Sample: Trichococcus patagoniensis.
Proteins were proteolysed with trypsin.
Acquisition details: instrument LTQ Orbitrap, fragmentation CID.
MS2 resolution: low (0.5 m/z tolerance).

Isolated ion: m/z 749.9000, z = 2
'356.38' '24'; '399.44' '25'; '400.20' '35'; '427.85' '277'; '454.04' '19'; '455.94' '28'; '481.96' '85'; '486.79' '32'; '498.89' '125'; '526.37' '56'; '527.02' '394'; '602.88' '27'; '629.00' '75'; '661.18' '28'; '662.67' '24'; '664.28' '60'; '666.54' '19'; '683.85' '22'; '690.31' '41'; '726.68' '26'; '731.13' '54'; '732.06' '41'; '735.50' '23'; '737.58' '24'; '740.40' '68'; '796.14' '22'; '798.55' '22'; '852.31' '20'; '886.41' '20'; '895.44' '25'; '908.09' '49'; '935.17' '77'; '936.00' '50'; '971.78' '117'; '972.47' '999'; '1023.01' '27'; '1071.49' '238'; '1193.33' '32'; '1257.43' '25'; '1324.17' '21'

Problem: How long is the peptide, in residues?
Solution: Its length is 14 residues.

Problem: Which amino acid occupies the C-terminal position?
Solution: R = arginine.

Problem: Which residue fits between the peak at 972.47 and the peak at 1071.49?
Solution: Gap of 99.02 observed, consistent with residue mass 99.07 for valine (V).

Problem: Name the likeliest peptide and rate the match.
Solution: VAAWVPQGVDAVMR (confidence 0.99)

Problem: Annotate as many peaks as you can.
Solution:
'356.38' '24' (?); '399.44' '25' (?); '400.20' '35' (?); '427.85' '277' (b(4)); '454.04' '19' (?); '455.94' '28' (?); '481.96' '85' (?); '486.79' '32' (y(9)++); '498.89' '125' (a(5)); '526.37' '56' (?); '527.02' '394' (b(5)); '602.88' '27' (?); '629.00' '75' (y(11)++); '661.18' '28' (?); '662.67' '24' (?); '664.28' '60' (?); '666.54' '19' (?); '683.85' '22' (?); '690.31' '41' (y(6)); '726.68' '26' (?); '731.13' '54' (?); '732.06' '41' (?); '735.50' '23' (?); '737.58' '24' (?); '740.40' '68' (?); '796.14' '22' (?); '798.55' '22' (?); '852.31' '20' (?); '886.41' '20' (?); '895.44' '25' (?); '908.09' '49' (b(9)); '935.17' '77' (?); '936.00' '50' (?); '971.78' '117' (?); '972.47' '999' (y(9)); '1023.01' '27' (?); '1071.49' '238' (y(10)); '1193.33' '32' (b(12)); '1257.43' '25' (y(11)); '1324.17' '21' (?)

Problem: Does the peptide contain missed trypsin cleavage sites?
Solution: Count: 0.

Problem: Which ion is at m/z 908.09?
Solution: Identity of m/z 908.09: b(9) - the first 9 residues (VAAWVPQGV), charge 1+.

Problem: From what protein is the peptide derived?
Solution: Uncharacterized protein (C8U37_10199, A0A2T5IR23), residues 358 to 371.

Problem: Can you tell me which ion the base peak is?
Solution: What appears at m/z 972.47 is y(9), namely the last 9 residues (PQGVDAVMR), charge 1+.